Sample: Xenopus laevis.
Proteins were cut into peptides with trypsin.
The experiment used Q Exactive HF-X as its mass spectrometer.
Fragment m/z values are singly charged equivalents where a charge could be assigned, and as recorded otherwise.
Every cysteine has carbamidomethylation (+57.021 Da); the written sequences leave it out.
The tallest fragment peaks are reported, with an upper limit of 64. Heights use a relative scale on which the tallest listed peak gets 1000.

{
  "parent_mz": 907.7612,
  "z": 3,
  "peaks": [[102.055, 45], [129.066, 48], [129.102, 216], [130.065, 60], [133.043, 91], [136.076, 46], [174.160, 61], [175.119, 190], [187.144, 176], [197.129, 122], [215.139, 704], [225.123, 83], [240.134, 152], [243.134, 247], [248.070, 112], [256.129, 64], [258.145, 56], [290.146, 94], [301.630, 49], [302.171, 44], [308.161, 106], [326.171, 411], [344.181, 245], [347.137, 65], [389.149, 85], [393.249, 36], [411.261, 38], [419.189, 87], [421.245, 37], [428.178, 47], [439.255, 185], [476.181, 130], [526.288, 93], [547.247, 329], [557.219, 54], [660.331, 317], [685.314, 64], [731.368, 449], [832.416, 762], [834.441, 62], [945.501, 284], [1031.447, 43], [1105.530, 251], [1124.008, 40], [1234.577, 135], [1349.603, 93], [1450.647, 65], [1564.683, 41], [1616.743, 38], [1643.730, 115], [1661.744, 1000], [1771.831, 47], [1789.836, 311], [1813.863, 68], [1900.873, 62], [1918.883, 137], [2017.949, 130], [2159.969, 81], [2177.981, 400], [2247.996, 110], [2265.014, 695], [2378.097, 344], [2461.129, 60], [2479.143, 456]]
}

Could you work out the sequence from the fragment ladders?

The precursor sits at m/z 907.7612 with charge 3+, so the neutral mass is 2720.262 Da.

The y-ion series, read from the C-terminus, with a start of 19.018 (water plus a proton):
y1 175.119: +156.101 = R
y2 290.146: +115.027 = D
y3 419.189: +129.043 = E
y4 547.247: +128.058 = Q
y5 660.331: +113.084 = L/I
y6 731.368: +71.037 = A
y7 832.416: +101.048 = T
y8 945.501: +113.085 = L/I
y9 1105.530: +160.029 = C(+57.02)
y10 1234.577: +129.047 = E
y11 1349.603: +115.026 = D
y12 1450.647: +101.044 = T
y13 1564.683: +114.036 = N
y14 1661.744: +97.061 = P
y15 1789.836: +128.092 = K
y16 1918.883: +129.047 = E
y17 2017.949: +99.066 = V
y18 2177.981: +160.032 = C(+57.02)
y19 2265.014: +87.033 = S
y20 2378.097: +113.083 = L/I
y21 2479.143: +101.046 = T
Mass difference, last y ion to MH+: 242.13 = a gap, perhaps E + L/I, or K + N

b ladder from the N-terminus, baseline proton = 1.007:
b2 243.134: +242.127 = a gap, perhaps E + L/I, or K + N
b3 344.181: +101.047 = T
b(n) 1616.743: +1272.562 = a stretch that the mass alone does not identify

Combined: [242.127]TLSCVEKPNTDECLTALQEDR. These steps give only the mass of each gap. I and L are not distinguished.

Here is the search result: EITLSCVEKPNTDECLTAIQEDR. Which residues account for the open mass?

242.127: EI, 242.127 by calculation
Peptide mass: 2720.263 Da (calculated).

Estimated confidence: firm, 99%
Ions assigned: 102.055 a1 | 133.043 immonium C(cam) | 175.119 y1 | 215.139 a2 | 225.123 b2-H2O | 240.134 internal EK-H2O | 243.134 b2 | 248.070 internal SC | 258.145 internal EK | 290.146 y2 | 302.171 internal TLS | 326.171 b3-H2O | 344.181 b3 | 347.137 internal SCV | 389.149 internal CVE | 419.189 y3 | 428.178 internal PNTD | 439.255 b4-H2O | 476.181 internal SCVE | 526.288 b5-H2O | 547.247 y4 | 557.219 internal PNTDE | 660.331 y5 | 731.368 y6 | 832.416 y7 | 945.501 y8 | 1105.530 y9 | 1124.008 y19-H2O^2+ | 1234.577 y10 | 1349.603 y11 | 1450.647 y12 | 1564.683 y13 | 1616.743 b14 | 1643.730 y14-H2O | 1661.744 y14 | 1771.831 y15-H2O | 1789.836 y15 | 1900.873 y16-H2O | 1918.883 y16 | 2017.949 y17 | 2159.969 y18-H2O | 2177.981 y18 | 2247.996 y19-NH3 | 2265.014 y19 | 2378.097 y20 | 2461.129 y21-H2O | 2479.143 y21